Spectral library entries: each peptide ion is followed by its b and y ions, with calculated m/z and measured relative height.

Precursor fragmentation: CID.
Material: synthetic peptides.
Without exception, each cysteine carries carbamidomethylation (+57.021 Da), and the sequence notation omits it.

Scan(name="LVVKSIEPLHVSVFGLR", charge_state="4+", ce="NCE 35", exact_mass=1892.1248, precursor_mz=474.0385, peaks=[(144.605, 1, "y2^2"), (173.116, 11, "y3^2"), (175.119, 13, "y1"), (213.160, 284, "b2"), (246.650, 83, "y4^2"), (264.181, 1, "b5^2"), (288.203, 18, "y2"), (296.184, 5, "y5^2"), (312.228, 11, "b3"), (320.723, 11, "b6^2"), (339.700, 3, "y6^2"), (343.206, 4, "y9^3"), (345.224, 221, "y3"), (372.897, 40, "b10^3"), (375.557, 147, "y10^3"), (385.245, 139, "b7^2"), (389.235, 52, "y7^2"), (405.920, 54, "b11^3"), (418.572, 7, "y11^3"), (433.771, 6, "b8^2"), (434.931, 70, "b12^3"), (440.323, 9, "b4"), (456.266, 74, "y12^3"), (457.764, 64, "y8^2"), (467.954, 21, "b13^3"), (485.277, 5, "y13^3"), (490.313, 2, "b9^2"), (492.293, 168, "y4"), (514.306, 13, "y9^2"), (527.975, 149, "y14^3"), (535.984, 6, "b15^3"), (558.842, 108, "b10^2"), (562.832, 1000, "y10^2"), (573.678, 5, "b16^3"), (591.361, 46, "y5"), (594.021, 845, "y16^3"), (608.377, 16, "b11^2"), (627.354, 68, "y11^2"), (640.439, 20, "b6"), (651.893, 112, "b12^2"), (678.393, 109, "y6"), (683.896, 42, "y12^2"), (701.427, 276, "b13^2"), (727.412, 343, "y13^2"), (769.482, 51, "b7"), (774.961, 9, "b14^2"), (777.462, 35, "y7"), (791.459, 8, "y14^2"), (803.472, 6, "b15^2"), (840.993, 1, "y15^2"), (866.535, 1, "b8"), (914.521, 5, "y8"), (979.619, 6, "b9"), (1124.657, 2, "y10")])

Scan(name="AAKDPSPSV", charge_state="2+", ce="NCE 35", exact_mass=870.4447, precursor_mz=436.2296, peaks=[(143.081, 174, "b2"), (205.118, 44, "y2"), (242.132, 1, "b5^2"), (271.176, 39, "b3"), (285.648, 1, "b6^2"), (302.171, 743, "y3"), (334.174, 91, "b7^2"), (365.193, 9, "y7^2"), (377.690, 455, "b8^2"), (386.203, 145, "b4"), (389.203, 38, "y4"), (400.711, 78, "y8^2"), (483.256, 27, "b5"), (486.256, 110, "y5"), (570.288, 757, "b6"), (601.283, 129, "y6"), (667.341, 27, "b7"), (729.378, 1000, "y7"), (754.373, 140, "b8"), (800.415, 67, "y8")])

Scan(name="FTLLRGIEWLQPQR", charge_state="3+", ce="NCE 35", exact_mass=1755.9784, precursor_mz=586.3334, peaks=[(175.119, 20, "y1"), (200.619, 44, "y3^2"), (249.123, 60, "b2"), (264.648, 20, "y4^2"), (303.178, 15, "y2"), (316.200, 20, "b5^2"), (321.190, 36, "y5^2"), (362.207, 5, "b3"), (400.230, 1000, "y3"), (401.253, 227, "b7^2"), (414.230, 87, "y6^2"), (465.774, 92, "b8^2"), (475.292, 11, "b4"), (478.751, 32, "y7^2"), (528.289, 780, "y4"), (558.814, 328, "b9^2"), (563.804, 41, "y9^2"), (615.356, 301, "b10^2"), (631.393, 40, "b5"), (641.373, 225, "y5"), (679.385, 803, "b11^2"), (688.414, 18, "b6"), (698.396, 144, "y11^2"), (727.911, 15, "b12^2"), (754.938, 620, "y12^2"), (791.941, 81, "b13^2"), (801.498, 88, "b7"), (805.462, 70, "y13^2"), (827.452, 107, "y6"), (930.541, 156, "b8"), (956.495, 55, "y7"), (1069.579, 1, "y8"), (1116.620, 100, "b9"), (1126.600, 3, "y9"), (1229.704, 35, "b10"), (1357.763, 22, "b11")])